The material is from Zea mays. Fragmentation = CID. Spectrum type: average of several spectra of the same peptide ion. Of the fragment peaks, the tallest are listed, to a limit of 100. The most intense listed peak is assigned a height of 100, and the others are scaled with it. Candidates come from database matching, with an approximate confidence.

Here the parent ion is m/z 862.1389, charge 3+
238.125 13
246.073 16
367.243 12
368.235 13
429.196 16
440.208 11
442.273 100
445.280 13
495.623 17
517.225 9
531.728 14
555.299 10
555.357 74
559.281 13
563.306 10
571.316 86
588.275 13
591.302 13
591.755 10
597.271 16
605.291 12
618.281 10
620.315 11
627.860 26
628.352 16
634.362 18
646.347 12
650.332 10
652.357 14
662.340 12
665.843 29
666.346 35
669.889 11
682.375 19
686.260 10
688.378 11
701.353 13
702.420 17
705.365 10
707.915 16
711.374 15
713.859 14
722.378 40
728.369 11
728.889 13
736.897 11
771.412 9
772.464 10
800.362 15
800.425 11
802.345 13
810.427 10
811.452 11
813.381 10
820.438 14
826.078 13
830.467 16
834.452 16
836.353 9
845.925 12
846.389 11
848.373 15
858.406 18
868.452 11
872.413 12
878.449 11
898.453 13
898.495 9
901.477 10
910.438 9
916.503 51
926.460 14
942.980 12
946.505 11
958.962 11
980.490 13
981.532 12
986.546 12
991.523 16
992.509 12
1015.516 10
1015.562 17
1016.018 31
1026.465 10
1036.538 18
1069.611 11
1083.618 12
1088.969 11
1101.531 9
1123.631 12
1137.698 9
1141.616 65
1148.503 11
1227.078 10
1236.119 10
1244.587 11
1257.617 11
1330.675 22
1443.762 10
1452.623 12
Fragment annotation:
442.27,y4
555.36,y5 +I
702.42,y6 +F
830.47,y7 +Q
1141.62,y10 +PVD
571.32,y10^2
627.86,y11^2 +L
916.50,b8
1015.56,b9 +V
1330.68,b12 +ADE
665.84,b12^2
1443.76,b13 +L
722.38,b13^2
820.44,b15^2 +PV
1015.52,b18^2 +DQF
1123.63,y10-18
898.50,b8-18
713.86,b13-17^2
811.45,b15-18^2
429.20,int. ADEL
440.21,int. PVDQ
628.35,y11^2+i
666.35,b12^2+i
Suggested sequence: KLFDELGIVADELPVDQFIPLGR 0.90
Elemental formula: C120H190N28O35
Calculated monoisotopic mass: 2583.3948 Da
Explained intensity: 42%
Backbone bonds with an ion: 9 of 22